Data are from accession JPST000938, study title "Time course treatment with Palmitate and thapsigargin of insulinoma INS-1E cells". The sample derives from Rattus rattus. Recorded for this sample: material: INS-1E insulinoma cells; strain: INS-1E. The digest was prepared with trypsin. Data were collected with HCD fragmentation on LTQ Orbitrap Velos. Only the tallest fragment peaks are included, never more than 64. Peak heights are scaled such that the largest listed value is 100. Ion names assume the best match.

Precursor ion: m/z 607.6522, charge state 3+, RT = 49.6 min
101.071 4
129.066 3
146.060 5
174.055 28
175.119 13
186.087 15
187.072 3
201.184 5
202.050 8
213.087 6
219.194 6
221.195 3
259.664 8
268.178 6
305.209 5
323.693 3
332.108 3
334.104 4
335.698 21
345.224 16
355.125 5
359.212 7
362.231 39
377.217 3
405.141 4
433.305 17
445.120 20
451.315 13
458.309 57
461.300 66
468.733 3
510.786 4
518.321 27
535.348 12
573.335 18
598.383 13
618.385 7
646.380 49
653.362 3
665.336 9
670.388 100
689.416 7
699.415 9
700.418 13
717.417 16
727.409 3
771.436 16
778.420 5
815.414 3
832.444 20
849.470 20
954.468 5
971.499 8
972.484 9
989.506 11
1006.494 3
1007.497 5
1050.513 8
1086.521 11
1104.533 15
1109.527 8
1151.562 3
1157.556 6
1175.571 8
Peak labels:
101.07 → imm(Q)
175.12 → y1
186.09 → int GQ
187.07 → int AD
213.09 → int PD
305.21 → whole tag
334.10 → int DW[+31.9898]
335.70 → y6^2+
345.22 → y3
362.23 → b1
377.22 → y7-H2O^2+
405.14 → int ADW[+31.9898]
433.31 → a2
458.31 → y4
461.30 → b2
518.32 → b3
573.34 → y5
618.39 → a4
646.38 → b4
653.36 → y6-NH3
670.39 → y6
689.42 → a5
699.42 → b5-H2O
717.42 → b5
771.44 → y7
815.41 → b6-NH3
832.44 → b6
971.50 → y8-H2O
972.48 → y8-NH3
989.51 → y8
1050.51 → b7
1086.52 → y9-H2O
1104.53 → y9
1151.56 → b8
1157.56 → y10-H2O
1175.57 → y10
Plausible peptides:
1. [+304.2054]-GVGQADW[+31.9898]TPDLGLR [90%]
Modifications: an iTRAQ 8-plex tag on the N-terminus and dioxidation on W7
Molecular formula: C72[13C]7H125N22[15N]O26
Calculated mass: 1819.9371 Da
Mass error: -1.3 ppm
Share of listed intensity explained: 74%
Backbone bonds with an ion: 12 of 13
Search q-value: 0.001